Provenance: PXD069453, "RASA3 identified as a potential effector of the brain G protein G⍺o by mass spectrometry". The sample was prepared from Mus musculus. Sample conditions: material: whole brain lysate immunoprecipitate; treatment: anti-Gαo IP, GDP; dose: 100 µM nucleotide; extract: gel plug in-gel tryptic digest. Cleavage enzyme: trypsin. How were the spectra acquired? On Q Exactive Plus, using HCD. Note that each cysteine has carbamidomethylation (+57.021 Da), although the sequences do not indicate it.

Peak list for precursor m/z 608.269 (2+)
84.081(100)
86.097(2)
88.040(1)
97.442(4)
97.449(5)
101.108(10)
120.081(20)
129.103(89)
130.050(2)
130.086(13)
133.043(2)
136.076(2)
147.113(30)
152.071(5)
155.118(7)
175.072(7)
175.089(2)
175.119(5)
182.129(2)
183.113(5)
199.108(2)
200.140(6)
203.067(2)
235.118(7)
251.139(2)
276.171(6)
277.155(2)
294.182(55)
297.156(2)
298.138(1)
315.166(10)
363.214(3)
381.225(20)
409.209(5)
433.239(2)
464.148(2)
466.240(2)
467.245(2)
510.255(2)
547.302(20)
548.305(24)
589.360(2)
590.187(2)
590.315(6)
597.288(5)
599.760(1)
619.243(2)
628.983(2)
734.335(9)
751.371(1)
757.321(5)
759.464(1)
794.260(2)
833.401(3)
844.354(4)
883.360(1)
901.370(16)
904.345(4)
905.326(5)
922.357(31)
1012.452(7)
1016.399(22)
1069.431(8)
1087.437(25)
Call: KADGSCSTDFK (prob. 99%)
Mods: only the fixed ones
Formula: C49H78N14O20S
Backbone bonds with an ion: 10 of 10
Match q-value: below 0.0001
Taxon: Mus musculus
Measured neutral mass: 1214.523 Da
Matched peaks: imm. K-NH3 = 84.081 | imm. D = 88.040 | a1 = 101.108 | imm. F = 120.081 | y1-H2O = 129.103 | y1-NH3 = 130.086 | imm. C(cam) = 133.043 | y1 = 147.113 | b2-H2O = 182.129 | b2-NH3 = 183.113 | b2 = 200.140 | y2-H2O = 276.171 | y2-NH3 = 277.155 | y2 = 294.182 | b3-H2O = 297.156 | b3-NH3 = 298.138 | b3 = 315.166 | y3 = 409.209 | int(CSTD) = 464.148 | y4 = 510.255 | y5 = 597.288 | precursor-NH3++ = 599.760 | y6 = 757.321 | y7 = 844.354 | y8-H2O = 883.360 | y8 = 901.370 | b9-H2O = 904.345 | b9-NH3 = 905.326 | b9 = 922.357 | y9 = 1016.399 | b10 = 1069.431 | y10 = 1087.437